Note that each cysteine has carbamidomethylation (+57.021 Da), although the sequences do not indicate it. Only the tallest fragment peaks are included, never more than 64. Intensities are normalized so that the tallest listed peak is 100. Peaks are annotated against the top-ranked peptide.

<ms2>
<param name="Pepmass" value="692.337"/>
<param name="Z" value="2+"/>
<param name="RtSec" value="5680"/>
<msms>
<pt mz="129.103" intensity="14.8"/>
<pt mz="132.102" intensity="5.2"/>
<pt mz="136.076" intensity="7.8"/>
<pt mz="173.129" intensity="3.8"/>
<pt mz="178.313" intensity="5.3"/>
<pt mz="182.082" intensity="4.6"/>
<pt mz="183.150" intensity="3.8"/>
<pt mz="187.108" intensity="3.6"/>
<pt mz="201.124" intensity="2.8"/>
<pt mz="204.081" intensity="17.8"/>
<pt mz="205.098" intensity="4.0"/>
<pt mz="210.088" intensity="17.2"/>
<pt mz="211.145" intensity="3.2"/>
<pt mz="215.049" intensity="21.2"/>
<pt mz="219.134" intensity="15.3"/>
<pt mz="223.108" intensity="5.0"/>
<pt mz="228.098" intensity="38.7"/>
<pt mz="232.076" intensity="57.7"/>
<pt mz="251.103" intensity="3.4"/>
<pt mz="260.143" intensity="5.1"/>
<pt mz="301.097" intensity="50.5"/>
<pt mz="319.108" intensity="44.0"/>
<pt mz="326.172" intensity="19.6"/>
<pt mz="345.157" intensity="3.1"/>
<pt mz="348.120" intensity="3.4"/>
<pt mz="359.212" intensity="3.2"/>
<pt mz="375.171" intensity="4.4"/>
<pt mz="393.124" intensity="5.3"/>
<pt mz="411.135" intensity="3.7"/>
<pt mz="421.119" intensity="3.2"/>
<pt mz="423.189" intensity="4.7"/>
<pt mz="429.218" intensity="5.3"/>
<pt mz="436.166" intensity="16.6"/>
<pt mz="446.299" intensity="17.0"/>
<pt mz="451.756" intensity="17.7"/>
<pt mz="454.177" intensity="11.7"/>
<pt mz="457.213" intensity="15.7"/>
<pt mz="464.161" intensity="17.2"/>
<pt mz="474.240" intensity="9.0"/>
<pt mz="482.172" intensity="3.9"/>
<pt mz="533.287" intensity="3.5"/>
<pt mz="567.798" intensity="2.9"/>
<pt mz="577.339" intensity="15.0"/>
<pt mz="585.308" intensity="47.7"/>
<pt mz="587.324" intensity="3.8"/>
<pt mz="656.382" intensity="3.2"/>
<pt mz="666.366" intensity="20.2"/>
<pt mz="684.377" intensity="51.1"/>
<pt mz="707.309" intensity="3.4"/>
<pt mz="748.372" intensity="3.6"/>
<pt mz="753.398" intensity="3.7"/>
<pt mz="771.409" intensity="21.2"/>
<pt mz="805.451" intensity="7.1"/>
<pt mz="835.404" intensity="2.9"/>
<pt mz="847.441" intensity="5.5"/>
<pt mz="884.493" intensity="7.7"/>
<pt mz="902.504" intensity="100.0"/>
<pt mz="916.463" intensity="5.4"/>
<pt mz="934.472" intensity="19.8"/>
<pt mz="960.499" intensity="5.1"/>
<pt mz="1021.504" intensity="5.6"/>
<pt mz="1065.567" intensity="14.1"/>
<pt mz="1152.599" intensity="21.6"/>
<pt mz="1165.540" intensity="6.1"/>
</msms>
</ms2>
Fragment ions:
132.102 y1
219.134 y2
446.299 y4
577.339 y5
805.451 y7
902.504 y8
451.756 y8^2
1065.567 y9
533.287 y9^2
1152.599 y10
232.076 b2
319.108 b3
482.172 b4
1165.540 b10
201.124 y2-H2O
884.493 y8-H2O
567.798 y10-H2O^2
301.097 b3-H2O
464.161 b4-H2O
204.081 a2
454.177 a4
183.150 int PL-CO
187.108 int VS
211.145 int PL
223.108 int SY-CO
251.103 int SY
260.143 int MK
326.172 int PLD
359.212 int MKV
375.171 int DMK
393.124 int CSY-H2O
411.135 int CSY
457.213 int PLDM
474.240 int DMKV
585.308 int PLDMK
684.377 int PLDMKV
136.076 Y immonium
Assignment: ACSYPLDMKVSL - secure, 99%
Cleavages seen: 8 of 11; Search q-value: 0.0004; Source protein: Uromodulin (UMOD, P07911); Protein positions: 424-435; Organism: Homo sapiens; Precursor neutral mass: 1382.659 Da; Order taken from the database: A1-C2, L6-D7, K9-V10

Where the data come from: The sample comes from Homo sapiens. Sample details: method: Orbitrap Fusion Lumos, chymotrypsin digest, EThcD. The proteins had been digested by chymotrypsin. Fragmentation | HCD.